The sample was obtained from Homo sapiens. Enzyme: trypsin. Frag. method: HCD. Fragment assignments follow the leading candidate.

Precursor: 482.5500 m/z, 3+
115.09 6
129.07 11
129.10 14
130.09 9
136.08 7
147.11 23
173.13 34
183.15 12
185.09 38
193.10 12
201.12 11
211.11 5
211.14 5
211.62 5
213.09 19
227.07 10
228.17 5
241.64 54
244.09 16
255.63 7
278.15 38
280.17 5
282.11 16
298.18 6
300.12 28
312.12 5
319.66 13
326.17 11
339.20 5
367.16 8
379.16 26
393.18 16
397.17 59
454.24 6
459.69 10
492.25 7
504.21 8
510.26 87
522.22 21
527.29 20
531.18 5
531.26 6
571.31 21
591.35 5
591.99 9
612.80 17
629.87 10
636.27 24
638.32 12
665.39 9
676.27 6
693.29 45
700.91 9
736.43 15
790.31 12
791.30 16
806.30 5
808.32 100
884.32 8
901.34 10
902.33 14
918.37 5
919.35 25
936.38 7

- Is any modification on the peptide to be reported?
  Nope.

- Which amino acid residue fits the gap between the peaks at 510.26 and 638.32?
  Between the peaks lies a gap of 128.06, matching glutamine (Q), for which the residue mass is 128.06.

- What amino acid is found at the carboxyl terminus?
  K, that is, lysine.

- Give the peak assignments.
  m/z 129.10: y1-H2O
m/z 130.09: y1-NH3
m/z 147.11: y1
m/z 183.15: internal PI-CO
m/z 185.09: a2
m/z 211.14: internal PI
m/z 213.09: b2
m/z 244.09: internal QD
m/z 278.15: y2
m/z 280.17: internal SPI-H2O
m/z 282.11: b3-H2O
m/z 298.18: internal SPI
m/z 300.12: b3
m/z 339.20: internal PIQ
m/z 379.16: b4-H2O
m/z 393.18: y3
m/z 397.17: b4
m/z 454.24: internal PIQD
m/z 459.69: y8-H2O++
m/z 492.25: b5-H2O
m/z 504.21: y4-H2O
m/z 510.26: b5
m/z 522.22: y4
m/z 636.27: y5
m/z 638.32: b6
m/z 676.27: y6-NH3
m/z 693.29: y6
m/z 790.31: y7-H2O
m/z 791.30: y7-NH3
m/z 808.32: y7
m/z 918.37: y8-H2O
m/z 919.35: y8-NH3
m/z 936.38: y8

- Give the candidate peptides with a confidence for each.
  1. DPSPIQDGNEDMK	0.95

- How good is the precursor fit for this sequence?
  +9.8 ppm, based on a calculated m/z of 482.5453.

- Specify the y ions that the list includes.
  y1, y2, y3, y4, y5, y6, y7 and y8.

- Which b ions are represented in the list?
  b2, b3, b4, b5 and b6.